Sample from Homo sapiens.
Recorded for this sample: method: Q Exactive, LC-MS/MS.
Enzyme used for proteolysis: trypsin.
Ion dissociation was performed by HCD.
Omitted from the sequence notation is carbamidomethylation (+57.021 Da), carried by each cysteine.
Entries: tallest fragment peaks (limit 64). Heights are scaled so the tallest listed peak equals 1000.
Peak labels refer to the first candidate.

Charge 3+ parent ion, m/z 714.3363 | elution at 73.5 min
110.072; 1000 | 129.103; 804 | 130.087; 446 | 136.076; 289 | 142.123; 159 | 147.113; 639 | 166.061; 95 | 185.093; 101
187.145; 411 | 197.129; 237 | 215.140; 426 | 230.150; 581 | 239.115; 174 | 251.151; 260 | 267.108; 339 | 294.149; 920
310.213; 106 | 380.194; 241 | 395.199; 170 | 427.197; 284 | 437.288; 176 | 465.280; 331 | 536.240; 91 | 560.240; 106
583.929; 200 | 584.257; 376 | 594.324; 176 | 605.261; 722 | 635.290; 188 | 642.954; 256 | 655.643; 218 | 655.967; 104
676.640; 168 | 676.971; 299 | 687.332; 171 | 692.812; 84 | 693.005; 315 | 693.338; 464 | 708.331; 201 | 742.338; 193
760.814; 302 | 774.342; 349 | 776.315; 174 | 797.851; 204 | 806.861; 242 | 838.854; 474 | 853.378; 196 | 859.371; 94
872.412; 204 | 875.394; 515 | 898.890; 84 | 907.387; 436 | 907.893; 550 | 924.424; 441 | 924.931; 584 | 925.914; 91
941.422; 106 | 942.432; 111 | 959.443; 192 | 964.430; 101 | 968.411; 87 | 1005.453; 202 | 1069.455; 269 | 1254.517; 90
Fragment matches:
110.072  imm(H)
294.149  y2
129.103  y1-H2O
605.261  y15^3+
147.113  y1
924.931  b16^2+ isotope
230.150  y2-CH4SO
907.893  y15^2+ isotope
875.394  y15-CH4SO^2+
838.854  y14^2+
130.087  y1-NH3
924.424  b16^2+
907.387  y15^2+
215.140  b2
187.145  a2
774.342  y13^2+
267.108  int. HE
465.280  b4
676.971  y17^3+ isotope
136.076  imm(Y)
427.197  y7^2+
1069.455  y9
251.151  int. IH
642.954  y16^3+
806.861  y14-CH4SO^2+
380.194  int. IHE
197.129  b2-H2O
872.412  b7
1005.453  y17-H2O^2+
708.331  p-H2O^3+
853.378  y7
742.338  y13-CH4SO^2+
959.443  b8
635.290  y11^2+
437.288  a4
594.324  b5
239.115  int. HE-CO
395.199  y7-CH4SO^2+
676.640  y17^3+
942.432  b8-H2O isotope
310.213  b3-H2O
941.422  b8-H2O
968.411  y8
898.890  y15-NH3^2+
692.812  y12^2+
Possible sequences:
* ITIHEYDSITDSSRNDM[Oxidation]K (99%)
Molecular formula: C88H141N25O35S | Monoisotopic mass: 2139.9743 Da | Precursor error: +6.0 ppm | Explained intensity: 81% | Bond coverage: 13 of 17 | Protein match: Inositol 1,4,5-trisphosphate-gated calcium channel ITPR2 (ITPR2, Q14571) | Residues the ladder does not order: S12-D16